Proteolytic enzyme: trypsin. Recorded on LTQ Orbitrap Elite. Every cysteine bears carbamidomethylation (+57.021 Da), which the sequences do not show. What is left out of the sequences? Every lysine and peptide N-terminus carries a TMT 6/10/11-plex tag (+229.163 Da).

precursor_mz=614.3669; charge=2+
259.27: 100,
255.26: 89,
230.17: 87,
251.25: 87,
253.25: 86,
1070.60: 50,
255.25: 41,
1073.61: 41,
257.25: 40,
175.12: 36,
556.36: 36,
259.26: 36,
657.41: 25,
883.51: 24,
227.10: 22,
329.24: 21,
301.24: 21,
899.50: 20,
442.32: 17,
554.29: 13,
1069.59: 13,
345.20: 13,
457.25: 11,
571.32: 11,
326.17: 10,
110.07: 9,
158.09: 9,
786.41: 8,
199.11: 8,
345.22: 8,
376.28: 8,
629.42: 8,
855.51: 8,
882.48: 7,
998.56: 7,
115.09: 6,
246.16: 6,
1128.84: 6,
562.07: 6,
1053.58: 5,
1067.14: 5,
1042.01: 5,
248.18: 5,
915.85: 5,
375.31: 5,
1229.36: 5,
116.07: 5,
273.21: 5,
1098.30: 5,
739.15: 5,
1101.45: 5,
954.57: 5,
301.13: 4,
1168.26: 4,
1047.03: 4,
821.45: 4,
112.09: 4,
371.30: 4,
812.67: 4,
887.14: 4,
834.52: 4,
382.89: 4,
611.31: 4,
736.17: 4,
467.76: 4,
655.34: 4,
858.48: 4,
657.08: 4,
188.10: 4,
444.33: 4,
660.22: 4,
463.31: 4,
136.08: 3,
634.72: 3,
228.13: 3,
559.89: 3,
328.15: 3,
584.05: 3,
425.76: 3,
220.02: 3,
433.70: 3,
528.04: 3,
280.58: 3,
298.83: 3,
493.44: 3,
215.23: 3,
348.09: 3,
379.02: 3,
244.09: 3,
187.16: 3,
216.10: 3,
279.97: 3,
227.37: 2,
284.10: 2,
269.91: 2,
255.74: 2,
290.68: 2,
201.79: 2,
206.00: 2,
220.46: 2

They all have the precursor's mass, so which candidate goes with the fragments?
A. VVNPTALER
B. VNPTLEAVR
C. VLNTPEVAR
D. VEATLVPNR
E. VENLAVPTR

VLNTPEVAR, candidate C.

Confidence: 0.99
Matched peaks:
175.12 y1
246.16 y2
345.22 y3
571.32 y5
786.41 y7
899.50 y8
329.24 b1
442.32 b2
556.36 b3
657.41 b4
883.51 b6
158.09 y1-NH3
554.29 y5-NH3
655.34 y6-NH3
301.24 a1
629.42 a4
855.51 a6
326.17 int(PEV)
328.15 int(TPE)
112.09 R-NH3 immonium
230.17 intact tag